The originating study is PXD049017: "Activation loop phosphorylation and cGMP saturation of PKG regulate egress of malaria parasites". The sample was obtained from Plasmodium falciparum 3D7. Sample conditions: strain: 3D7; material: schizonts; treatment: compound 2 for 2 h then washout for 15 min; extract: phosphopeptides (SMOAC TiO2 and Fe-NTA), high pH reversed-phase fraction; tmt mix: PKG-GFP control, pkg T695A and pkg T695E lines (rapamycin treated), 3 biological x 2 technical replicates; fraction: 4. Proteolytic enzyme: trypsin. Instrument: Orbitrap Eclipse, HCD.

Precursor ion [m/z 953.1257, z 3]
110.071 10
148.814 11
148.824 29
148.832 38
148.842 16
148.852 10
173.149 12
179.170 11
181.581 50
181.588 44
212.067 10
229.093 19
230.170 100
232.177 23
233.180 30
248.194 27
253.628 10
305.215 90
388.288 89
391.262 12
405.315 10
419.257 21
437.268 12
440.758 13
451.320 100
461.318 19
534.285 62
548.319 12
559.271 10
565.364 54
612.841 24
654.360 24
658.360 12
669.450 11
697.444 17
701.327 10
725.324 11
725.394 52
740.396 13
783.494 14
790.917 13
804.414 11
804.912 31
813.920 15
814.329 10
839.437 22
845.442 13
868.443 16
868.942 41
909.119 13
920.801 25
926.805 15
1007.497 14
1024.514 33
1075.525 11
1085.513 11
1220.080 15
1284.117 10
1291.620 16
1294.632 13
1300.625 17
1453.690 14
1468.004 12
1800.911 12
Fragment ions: tag ion (305.215), a1 (391.262), b1 (419.257), y1 (451.320), b2 (534.285), b4++ (548.319), y2 (565.364), b5++ (612.841), b6-H3PO4++ (654.360), y3 (725.394), b9-H3PO4++ (804.414), y4 (839.437), b10-H3PO4++ (868.443), y6-NH3 (1007.497), y6 (1024.514)
Proposed peptide: [TMTpro]-NDK[TMTpro]EET[Phospho]GNEQANNC[Carbamidomethyl]NK[TMTpro] (confident)
Modifications: a TMTpro tag on the N-terminus, a TMTpro tag on K3, phosphorylation on T6, carbamidomethylation on C14 and a TMTpro tag on K16
Error: +0.8 ppm
Explained intensity: 35%
From protein: RING-type E3 ubiquitin transferase (PF3D7_1233600, Q8I586)
Protein positions: 3913-3928
Protein's organism: Plasmodium falciparum
Order not shown by the fragments: K3-E4, T6-Q10, A11-N12